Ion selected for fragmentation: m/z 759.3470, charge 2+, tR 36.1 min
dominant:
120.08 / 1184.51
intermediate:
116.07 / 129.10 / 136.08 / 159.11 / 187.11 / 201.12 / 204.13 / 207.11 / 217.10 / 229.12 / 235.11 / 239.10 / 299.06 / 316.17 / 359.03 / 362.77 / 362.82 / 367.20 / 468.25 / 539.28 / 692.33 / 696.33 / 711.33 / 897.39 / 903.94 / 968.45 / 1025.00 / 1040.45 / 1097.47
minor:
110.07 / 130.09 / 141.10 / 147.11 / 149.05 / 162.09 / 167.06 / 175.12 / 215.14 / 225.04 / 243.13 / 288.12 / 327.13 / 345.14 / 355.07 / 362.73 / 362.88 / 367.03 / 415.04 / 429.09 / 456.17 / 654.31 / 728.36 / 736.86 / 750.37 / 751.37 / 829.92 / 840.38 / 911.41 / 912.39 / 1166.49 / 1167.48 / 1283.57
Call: FSVSGE[+14.0157]GEGDATYGK
Reliability: probable
Formula: C65H96N16O26 | Monoisotopic mass: 1516.6682 Da | Error: +7.4 ppm | Matched intensity: 63% | Bonds covered: 13 of 14 | Taxon: Aequorea victoria | Neutral mass: 1516.679 Da
Assignments:
  147.11 y1
  204.13 y2
  367.20 y3
  468.25 y4
  539.28 y5
  654.31 y6
  711.33 y7
  840.38 y8
  897.39 y9
  1040.45 y10
  1097.47 y11
  1184.51 y12
  1283.57 y13
  235.11 b2
  129.10 y1-H2O
  130.09 y1-NH3
  187.11 y2-NH3
  1166.49 y12-H2O
  1167.48 y12-NH3
  217.10 b2-H2O
  316.17 b3-H2O
  207.11 a2
  288.12 internal SGE[+14.0157]
  345.14 internal SGE[+14.0157]G
  120.08 immonium F
  136.08 immonium Y

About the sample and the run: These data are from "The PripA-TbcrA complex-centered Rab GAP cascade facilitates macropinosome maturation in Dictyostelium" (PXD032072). Biological source: Dictyostelium discoideum. Digestion: trypsin. Note that the data were acquired on Q Exactive with HCD fragmentation.